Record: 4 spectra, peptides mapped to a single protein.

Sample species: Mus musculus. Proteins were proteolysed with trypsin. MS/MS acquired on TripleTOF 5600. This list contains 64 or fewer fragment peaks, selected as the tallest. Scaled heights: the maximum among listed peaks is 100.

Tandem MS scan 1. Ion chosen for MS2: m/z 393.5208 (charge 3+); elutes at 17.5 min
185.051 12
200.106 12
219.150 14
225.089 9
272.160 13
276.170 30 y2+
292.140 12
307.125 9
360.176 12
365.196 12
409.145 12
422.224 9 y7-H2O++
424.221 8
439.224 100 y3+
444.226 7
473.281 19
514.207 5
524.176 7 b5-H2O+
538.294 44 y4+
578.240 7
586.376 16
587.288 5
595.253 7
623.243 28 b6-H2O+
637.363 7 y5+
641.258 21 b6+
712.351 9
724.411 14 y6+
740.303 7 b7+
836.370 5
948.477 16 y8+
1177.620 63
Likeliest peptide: DDSHSVVYTR, probability 0.99

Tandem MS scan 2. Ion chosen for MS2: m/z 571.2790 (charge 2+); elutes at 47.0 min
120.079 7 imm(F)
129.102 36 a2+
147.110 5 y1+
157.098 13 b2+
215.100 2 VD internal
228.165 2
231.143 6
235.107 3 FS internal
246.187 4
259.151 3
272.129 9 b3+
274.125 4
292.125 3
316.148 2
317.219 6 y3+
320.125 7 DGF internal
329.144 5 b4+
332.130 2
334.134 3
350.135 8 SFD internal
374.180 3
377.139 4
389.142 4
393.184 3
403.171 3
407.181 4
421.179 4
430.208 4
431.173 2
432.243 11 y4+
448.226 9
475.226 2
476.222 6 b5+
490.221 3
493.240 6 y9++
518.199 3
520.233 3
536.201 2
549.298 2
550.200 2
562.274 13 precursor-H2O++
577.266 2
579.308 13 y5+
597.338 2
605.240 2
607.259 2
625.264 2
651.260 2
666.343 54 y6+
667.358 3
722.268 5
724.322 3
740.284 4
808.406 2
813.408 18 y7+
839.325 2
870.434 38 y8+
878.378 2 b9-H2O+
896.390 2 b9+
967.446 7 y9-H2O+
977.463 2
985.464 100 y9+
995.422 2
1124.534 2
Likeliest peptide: GVDGFSFDAVK, probability 0.99

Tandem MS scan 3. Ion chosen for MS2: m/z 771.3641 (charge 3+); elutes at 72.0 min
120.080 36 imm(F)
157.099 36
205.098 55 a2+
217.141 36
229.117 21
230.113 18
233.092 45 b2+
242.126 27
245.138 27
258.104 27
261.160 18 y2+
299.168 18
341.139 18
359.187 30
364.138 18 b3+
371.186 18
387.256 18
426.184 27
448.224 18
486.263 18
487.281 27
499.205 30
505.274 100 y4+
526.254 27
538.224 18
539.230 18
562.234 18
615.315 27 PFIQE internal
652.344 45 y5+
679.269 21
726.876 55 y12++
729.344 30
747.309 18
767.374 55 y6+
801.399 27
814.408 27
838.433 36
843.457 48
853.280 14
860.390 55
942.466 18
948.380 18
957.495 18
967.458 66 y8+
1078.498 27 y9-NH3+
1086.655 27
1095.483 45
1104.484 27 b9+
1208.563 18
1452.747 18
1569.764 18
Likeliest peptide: TMMYYGLPFIQEADFPFNK, probability 0.99

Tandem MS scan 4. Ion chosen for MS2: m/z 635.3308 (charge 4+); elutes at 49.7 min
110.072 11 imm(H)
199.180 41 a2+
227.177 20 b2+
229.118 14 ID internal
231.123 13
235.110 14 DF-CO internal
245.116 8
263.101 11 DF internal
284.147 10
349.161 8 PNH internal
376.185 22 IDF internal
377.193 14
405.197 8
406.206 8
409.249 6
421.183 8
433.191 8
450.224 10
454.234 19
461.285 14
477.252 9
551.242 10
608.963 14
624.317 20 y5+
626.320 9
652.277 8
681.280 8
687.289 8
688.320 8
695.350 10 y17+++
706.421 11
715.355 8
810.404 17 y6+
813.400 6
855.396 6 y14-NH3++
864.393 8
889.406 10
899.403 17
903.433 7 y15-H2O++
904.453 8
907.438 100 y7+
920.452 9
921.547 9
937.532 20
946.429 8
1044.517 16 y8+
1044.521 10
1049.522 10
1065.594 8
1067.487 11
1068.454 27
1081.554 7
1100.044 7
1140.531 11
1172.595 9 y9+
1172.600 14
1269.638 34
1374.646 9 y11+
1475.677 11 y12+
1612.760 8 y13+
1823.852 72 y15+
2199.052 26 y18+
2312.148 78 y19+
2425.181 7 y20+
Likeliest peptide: LIIDFIPNHTSDKHPWFQSSR, probability 0.99

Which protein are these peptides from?
Amino acid transporter heavy chain SLC3A1 (Slc3a1, Q91WV7).

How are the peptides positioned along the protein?
LIIDFIPNHTSDKHPWFQSSR (206-226), GVDGFSFDAVK (306-316), TMMYYGLPFIQEADFPFNK (392-410), DDSHSVVYTR (574-583).

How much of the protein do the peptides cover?
Coverage = 61/685 residues = 9%.